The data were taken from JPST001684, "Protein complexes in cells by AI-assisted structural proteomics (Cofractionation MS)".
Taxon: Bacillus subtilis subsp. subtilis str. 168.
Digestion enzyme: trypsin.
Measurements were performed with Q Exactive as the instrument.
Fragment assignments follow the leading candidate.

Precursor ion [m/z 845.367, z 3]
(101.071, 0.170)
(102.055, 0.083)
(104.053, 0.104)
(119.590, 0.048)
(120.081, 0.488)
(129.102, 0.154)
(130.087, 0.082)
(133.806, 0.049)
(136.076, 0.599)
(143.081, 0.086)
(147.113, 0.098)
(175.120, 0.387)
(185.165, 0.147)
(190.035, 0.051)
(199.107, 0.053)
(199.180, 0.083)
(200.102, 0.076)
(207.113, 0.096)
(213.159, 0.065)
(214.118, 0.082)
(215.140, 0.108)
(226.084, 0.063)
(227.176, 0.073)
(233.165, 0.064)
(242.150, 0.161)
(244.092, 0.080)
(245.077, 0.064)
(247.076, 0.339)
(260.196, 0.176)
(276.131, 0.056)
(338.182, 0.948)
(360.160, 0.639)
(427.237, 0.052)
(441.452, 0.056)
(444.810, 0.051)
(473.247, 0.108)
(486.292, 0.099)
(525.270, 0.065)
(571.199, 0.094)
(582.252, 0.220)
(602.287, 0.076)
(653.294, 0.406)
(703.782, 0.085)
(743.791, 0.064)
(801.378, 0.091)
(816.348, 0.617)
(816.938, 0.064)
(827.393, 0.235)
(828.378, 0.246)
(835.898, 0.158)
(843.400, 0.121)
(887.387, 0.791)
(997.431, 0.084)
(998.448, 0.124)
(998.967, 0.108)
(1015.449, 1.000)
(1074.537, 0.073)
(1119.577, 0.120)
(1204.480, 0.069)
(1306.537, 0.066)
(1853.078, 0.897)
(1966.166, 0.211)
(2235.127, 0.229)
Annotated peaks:
| m/z | ion |
|---|---|
| 101.071 | immonium Q |
| 102.055 | immonium E |
| 104.053 | immonium M |
| 136.076 | immonium Y |
| 175.120 | y(1) |
| 199.180 | internal LI-28 |
| 200.102 | internal QA |
| 215.140 | internal TI |
| 227.176 | internal LI |
| 242.150 | internal IQ |
| 244.092 | internal DQ |
| 245.077 | internal ED |
| 247.076 | b(2) |
| 338.182 | y(2) |
| 360.160 | b(3) |
| 473.247 | b(4) |
| 582.252 | y(4) |
| 602.287 | b(5) |
| 653.294 | y(5) |
| 816.348 | y(6) |
| 887.387 | y(7) |
| 997.431 | y(8)-18 |
| 1015.449 | y(8) |
Best match: MDLIEDQDTEDTIQAYAEDYR 99%
Matched intensity: 58%
Bond coverage: 11 of 20
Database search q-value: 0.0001
Protein's organism: Bacillus subtilis
Precursor neutral mass: 2533.079 Da